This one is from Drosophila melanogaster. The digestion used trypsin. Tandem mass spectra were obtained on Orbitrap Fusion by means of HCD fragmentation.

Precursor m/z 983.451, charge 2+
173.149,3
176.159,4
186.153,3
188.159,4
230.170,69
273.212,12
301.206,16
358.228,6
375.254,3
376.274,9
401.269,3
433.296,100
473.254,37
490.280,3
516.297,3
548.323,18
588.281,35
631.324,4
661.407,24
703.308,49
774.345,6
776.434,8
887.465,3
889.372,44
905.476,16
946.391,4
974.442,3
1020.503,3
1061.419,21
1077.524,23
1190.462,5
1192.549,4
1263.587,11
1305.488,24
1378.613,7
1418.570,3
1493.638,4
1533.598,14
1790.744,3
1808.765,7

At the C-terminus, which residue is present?
Lysine (K).

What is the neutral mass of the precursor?
1964.887 Da; that is (m/z − 1.00728) times 2.

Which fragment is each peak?
m/z 376.274: y1
m/z 433.296: y2
m/z 548.323: y3
m/z 661.407: y4
m/z 776.434: y5
m/z 905.476: y6
m/z 1020.503: y7
m/z 1077.524: y8
m/z 1192.549: y9
m/z 1263.587: y10
m/z 1378.613: y11
m/z 1493.638: y12
m/z 301.206: b1
m/z 358.228: b2
m/z 473.254: b3
m/z 588.281: b4
m/z 703.308: b5
m/z 774.345: b6
m/z 889.372: b7
m/z 946.391: b8
m/z 1061.419: b9
m/z 1190.462: b10
m/z 1305.488: b11
m/z 1418.570: b12
m/z 1533.598: b13
m/z 887.465: y6-H2O
m/z 273.212: a1
m/z 974.442: p-H2O^2+
m/z 230.170: tag ion

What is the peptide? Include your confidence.
(+229.16)-AGDDDADGDEDIDGK(+229.16)
Estimated probability: 99%